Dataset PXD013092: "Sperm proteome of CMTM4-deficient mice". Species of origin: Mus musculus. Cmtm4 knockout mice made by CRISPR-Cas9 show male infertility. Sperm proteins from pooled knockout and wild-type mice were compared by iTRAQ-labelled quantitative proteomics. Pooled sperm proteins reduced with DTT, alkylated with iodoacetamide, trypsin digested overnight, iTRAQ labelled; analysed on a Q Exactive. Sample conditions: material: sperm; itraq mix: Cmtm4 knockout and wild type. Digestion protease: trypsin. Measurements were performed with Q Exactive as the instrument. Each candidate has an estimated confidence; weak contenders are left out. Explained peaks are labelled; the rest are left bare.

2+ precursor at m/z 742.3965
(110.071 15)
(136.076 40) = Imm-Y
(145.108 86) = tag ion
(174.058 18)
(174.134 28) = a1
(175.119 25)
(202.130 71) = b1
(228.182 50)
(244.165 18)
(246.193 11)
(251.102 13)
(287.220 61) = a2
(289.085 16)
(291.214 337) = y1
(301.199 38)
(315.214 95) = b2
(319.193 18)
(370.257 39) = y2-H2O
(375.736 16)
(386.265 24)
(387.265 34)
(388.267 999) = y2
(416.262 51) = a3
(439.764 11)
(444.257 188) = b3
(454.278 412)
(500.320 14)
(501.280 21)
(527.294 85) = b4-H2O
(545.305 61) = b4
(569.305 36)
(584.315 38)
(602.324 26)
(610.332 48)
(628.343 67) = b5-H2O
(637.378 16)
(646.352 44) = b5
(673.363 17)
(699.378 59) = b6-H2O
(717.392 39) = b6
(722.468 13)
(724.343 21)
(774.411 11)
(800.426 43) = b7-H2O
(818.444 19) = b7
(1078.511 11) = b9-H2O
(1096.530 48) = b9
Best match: (itraq4)-GLETTATYDPK(itraq4) - very strong, 99%
Modified residues: an iTRAQ 4-plex tag on the N-terminus and an iTRAQ 4-plex tag on K11
Chemical formula: C60[13C]6H106N14[15N]2O22
Calculated mass: 1482.7810 Da
Precursor mass error: -1.7 ppm
Cleavages seen: 9 of 10
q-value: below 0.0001
Observed mass: 1482.778 Da